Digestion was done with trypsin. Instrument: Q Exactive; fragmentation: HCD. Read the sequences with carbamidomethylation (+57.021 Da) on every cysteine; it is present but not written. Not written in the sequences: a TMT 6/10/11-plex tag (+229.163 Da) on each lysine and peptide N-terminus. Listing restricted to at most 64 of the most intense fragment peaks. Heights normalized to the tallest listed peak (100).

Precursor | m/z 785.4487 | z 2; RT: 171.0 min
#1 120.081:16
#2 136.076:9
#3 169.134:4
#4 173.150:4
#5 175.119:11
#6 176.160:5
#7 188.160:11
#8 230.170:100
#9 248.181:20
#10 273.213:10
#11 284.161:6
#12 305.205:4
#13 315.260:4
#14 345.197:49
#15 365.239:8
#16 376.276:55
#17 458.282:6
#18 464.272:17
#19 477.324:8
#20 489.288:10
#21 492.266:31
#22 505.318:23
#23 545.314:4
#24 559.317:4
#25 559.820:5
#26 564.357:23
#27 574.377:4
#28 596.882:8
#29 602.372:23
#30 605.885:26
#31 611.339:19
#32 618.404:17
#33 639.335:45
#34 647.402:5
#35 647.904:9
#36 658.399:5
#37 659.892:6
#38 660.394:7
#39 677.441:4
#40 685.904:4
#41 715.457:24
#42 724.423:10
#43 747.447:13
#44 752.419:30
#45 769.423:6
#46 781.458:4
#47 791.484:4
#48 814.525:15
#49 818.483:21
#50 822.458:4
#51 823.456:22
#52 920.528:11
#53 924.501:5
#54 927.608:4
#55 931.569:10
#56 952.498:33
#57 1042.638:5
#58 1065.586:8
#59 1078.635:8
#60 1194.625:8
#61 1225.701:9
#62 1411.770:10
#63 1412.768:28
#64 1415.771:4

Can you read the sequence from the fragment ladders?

The uncharged mass of the precursor at m/z 785.4487 (2+) is 1568.883 Da.

For the y series, read from the C-terminus and start from water plus a proton (19.018):
y1 376.276: +357.258 = K(+229.16)
y2 505.318: +129.042 = E
y3 618.404: +113.086 = L/I
y4 747.447: +129.043 = E
y5 818.483: +71.036 = A
y6 931.569: +113.086 = L/I
y7 1078.635: +147.066 = F
y8 1225.701: +147.066 = F
Subtracting the last y ion from MH+: 344.19 = D with the terminal +229.16

b ions in order from the N-terminus, measured from a proton (1.007):
b1 345.197: +344.190 = D with the terminal +229.16
b2 492.266: +147.069 = F
b3 639.335: +147.069 = F
b4 752.419: +113.084 = L/I
b5 823.456: +71.037 = A
b6 952.498: +129.042 = E
b7 1065.586: +113.088 = L/I
b8 1194.625: +129.039 = E
From the last b ion to the whole peptide (MH+, less water): 357.25 = K(+229.16)

For the matched peptide, DFFLAELEK, the calculated mass is 1568.886 Da. The mass differences alone cannot distinguish L from I.

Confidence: 99%
Peak assignments: y1 (376.276); y2 (505.318); y3 (618.404); y4 (747.447); y5 (818.483); y6 (931.569); y7 (1078.635); y8 (1225.701); b1 (345.197); b2 (492.266); b3 (639.335); b4 (752.419); b5 (823.456); b6 (952.498); b7 (1065.586); b8 (1194.625); a2 (464.272); a3 (611.339); a4 (724.423); a6 (924.501); immonium F (120.081); cleaved tag (230.170)